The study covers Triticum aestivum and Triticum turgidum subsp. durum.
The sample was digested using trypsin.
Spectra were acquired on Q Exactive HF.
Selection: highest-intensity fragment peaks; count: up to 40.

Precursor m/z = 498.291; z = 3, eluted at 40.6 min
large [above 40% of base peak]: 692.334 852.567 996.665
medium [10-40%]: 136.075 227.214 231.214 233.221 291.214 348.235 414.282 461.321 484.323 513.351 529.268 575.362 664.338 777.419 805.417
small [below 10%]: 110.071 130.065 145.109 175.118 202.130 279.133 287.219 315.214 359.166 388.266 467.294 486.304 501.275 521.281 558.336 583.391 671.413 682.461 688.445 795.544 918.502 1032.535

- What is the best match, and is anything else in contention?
  RSDGIYIINLGK(+144.10) (confidence 0.99)

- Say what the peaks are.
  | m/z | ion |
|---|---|
| 136.075 | immonium Y |
| 145.109 | tag ion |
| 291.214 | y1 |
| 348.235 | y2 |
| 359.166 | b3 |
| 461.321 | y3 |
| 501.275 | a5 |
| 529.268 | b5 |
| 558.336 | y4-NH3 |
| 575.362 | y4 |
| 664.338 | a6 |
| 671.413 | y5-NH3 |
| 688.445 | y5 |
| 692.334 | b6 |
| 777.419 | a7 |
| 805.417 | b7 |
| 918.502 | b8 |
| 1032.535 | b9 |

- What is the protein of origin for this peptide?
  Small ribosomal subunit protein uS2 (TRITD_4Bv1G173540, A0A9R0T9D0, Triticum turgidum), residues 46 to 57; it is shared, with other genes numbering 4.